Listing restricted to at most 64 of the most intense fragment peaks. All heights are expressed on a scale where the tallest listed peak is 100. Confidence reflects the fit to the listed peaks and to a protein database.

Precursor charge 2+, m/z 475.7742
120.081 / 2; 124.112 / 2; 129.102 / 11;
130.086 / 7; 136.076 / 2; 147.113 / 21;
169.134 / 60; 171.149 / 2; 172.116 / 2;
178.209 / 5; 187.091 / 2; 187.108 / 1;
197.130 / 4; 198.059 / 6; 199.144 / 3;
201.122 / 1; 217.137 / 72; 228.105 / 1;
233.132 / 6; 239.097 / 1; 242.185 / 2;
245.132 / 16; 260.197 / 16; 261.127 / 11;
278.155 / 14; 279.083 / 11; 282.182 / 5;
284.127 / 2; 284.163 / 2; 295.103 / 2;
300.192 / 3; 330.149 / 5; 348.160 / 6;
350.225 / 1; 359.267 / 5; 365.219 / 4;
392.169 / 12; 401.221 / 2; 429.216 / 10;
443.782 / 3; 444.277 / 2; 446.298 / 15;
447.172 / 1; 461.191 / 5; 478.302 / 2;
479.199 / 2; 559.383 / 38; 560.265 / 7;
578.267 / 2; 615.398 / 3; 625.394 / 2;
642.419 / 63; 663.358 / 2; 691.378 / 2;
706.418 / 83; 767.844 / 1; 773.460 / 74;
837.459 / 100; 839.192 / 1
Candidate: IMM[Oxidation]LSVLK
Confidence: 99%
PTMs: oxidation on M3; Molecular formula: C42H79N9O11S2; Calculated mass: 949.5340 Da; Precursor mass error: -0.2 ppm; Bond coverage: 7 of 7; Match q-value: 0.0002; Stretches of unproven order: none
Annotation: 129.102 -> y1-H2O, 130.086 -> y1-NH3, 147.113 -> y1, 187.108 -> int. SV, 217.137 -> a2, 233.132 -> int. M[Oxidation]L-CO, 242.185 -> y2-H2O, 245.132 -> b2, 260.197 -> y2, 261.127 -> int. M[Oxidation]L, 279.083 -> int. MM[Oxidation], 282.182 -> int. LSV-H2O, 300.192 -> int. LSV, 330.149 -> int. M[Oxidation]LS-H2O, 348.160 -> int. M[Oxidation]LS, 359.267 -> y3, 392.169 -> b3, 446.298 -> y4, 479.199 -> int. MM[Oxidation]LS, 559.383 -> y5, 642.419 -> y6-CH4SO, 706.418 -> y6, 773.460 -> y7-CH4SO, 837.459 -> y7

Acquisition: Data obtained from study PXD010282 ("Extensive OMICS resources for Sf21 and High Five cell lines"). Species in the dataset: Spodoptera frugiperda and Trichoplusia ni. Recorded for this sample: strain: High Five; material: cells; extract: tryptic peptides, high pH reversed-phase prefractionated; method: MaxQuant Andromeda peak list, HCD FTMS. The enzyme used for digestion was trypsin. The software merged each recognised isotope cluster into one peak at charge 1.